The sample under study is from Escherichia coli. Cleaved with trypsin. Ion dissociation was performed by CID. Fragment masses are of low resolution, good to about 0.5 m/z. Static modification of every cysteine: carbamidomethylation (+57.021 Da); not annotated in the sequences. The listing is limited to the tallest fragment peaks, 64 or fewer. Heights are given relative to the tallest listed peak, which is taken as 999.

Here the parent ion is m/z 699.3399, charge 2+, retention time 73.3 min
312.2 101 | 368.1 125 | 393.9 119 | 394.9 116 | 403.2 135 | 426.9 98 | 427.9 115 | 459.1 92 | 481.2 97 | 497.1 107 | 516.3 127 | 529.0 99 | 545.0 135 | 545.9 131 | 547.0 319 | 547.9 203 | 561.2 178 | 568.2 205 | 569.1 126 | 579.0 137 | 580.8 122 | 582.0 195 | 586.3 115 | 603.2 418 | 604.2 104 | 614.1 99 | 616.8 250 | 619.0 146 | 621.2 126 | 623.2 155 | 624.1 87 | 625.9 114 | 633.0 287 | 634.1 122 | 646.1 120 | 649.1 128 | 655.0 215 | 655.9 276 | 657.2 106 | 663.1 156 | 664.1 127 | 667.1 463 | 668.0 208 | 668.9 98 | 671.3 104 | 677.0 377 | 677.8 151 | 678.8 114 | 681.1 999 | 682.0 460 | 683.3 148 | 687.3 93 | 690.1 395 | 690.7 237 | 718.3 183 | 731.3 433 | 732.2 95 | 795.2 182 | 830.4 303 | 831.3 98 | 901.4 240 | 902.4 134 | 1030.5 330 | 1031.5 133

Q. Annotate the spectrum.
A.
403.2 y3
516.3 y4
603.2 y5
731.3 y6
830.4 y7
901.4 y8
1030.5 y9
625.9 y11++
368.1 b3
497.1 b4
568.2 b5
667.1 b6
795.2 b7
586.3 y5-NH3
649.1 b6-H2O
690.1 parent-H2O++
604.2 y5 M+1
668.0 b6 M+1
732.2 y6 M+1
831.3 y7 M+1
902.4 y8 M+1
1031.5 y9 M+1

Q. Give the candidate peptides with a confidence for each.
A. M[Oxidation]GYEAVQSLLDR (very strong)

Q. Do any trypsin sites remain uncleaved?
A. None present.

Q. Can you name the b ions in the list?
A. b3, b4, b5, b6 and b7.

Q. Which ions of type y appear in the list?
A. y3, y4, y5, y6, y7, y8, y9 and y11.

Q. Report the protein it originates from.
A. Cation-efflux pump FieF (fieF, P69381), residues 197 to 208.